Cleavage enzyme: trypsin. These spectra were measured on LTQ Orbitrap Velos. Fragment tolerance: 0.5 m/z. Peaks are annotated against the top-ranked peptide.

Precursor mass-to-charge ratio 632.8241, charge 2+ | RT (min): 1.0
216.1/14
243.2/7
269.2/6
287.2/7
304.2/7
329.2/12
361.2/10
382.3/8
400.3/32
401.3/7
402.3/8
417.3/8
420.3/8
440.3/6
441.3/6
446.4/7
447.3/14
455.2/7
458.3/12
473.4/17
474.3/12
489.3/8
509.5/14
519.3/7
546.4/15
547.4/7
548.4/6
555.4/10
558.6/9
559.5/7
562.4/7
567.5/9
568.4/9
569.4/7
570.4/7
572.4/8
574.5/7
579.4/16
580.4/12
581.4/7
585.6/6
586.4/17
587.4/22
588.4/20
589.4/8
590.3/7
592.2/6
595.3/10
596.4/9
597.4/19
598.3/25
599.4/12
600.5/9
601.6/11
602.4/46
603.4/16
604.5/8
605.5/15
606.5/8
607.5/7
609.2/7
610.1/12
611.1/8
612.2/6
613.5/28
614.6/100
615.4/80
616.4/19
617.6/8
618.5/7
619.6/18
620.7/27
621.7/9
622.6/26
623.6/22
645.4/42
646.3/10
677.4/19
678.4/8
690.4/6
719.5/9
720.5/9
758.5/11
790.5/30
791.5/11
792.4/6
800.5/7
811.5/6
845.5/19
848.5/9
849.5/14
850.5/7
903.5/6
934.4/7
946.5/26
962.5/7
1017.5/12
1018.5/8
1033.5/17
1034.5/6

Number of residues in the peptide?
The peptide is 12 residues long.

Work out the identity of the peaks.
473.4 = y5; 588.4 = y6 +D; 645.4 = y7 +G; 758.5 = y8 +L; 946.5 = y10 +TS; 555.4 = y11^2 +Y; 420.3 = b3 +(ac)-LYT; 677.4 = b6 +SLG; 792.4 = b7 +D; 934.4 = b9 +AA; 1033.5 = b10 +V; 455.2 = y5-H2O; 570.4 = y6-H2O; 489.3 = b4-H2O; 602.4 = b5-H2O; 402.3 = y4 or b3-H2O; 845.5 = y9 or b8-H2O; 589.4 = y6 isotope; 603.4 = b5-H2O isotope; 646.3 = y7 isotope; 678.4 = b6 isotope; 1034.5 = b10 isotope

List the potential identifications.
(ac)-LYTSLGDAAVGR [85%] or something unlisted [15%]